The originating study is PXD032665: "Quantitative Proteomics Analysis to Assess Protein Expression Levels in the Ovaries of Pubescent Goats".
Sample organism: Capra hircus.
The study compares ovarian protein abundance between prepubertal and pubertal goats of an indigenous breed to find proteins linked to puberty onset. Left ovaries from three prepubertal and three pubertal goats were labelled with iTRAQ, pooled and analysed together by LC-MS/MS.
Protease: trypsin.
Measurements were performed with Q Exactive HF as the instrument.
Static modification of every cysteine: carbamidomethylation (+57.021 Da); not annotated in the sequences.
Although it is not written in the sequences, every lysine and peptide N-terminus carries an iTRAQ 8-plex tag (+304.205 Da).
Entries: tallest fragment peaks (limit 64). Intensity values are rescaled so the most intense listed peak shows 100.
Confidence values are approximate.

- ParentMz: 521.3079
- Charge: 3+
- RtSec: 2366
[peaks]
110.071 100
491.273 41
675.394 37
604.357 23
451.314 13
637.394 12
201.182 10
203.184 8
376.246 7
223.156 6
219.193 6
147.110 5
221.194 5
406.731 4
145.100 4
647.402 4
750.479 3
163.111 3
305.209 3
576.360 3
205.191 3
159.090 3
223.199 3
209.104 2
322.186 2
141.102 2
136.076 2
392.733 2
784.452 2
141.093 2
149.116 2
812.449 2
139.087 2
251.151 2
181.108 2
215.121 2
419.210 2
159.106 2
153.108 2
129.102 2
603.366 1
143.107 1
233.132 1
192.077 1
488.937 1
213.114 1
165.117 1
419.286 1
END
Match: ADIAHIWK (high)
Modifications: only the fixed ones; Formula: C59[13C]14H116N18[15N]2O17; Intensity explained: 78%; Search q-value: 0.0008
Identified fragments:
- 110.071: imm. H
- 159.090: imm. W
- 181.108: int. AH-CO
- 209.104: int. AH
- 223.156: int. HI-CO
- 251.151: int. HI
- 305.209: whole tag
- 322.186: int. IAH
- 376.246: b1+
- 406.731: b5++
- 451.314: y1+
- 491.273: b2+
- 576.360: a3+
- 604.357: b3+
- 637.394: y2+
- 647.402: a4+
- 675.394: b4+
- 750.479: y3+
- 784.452: a5+
- 812.449: b5+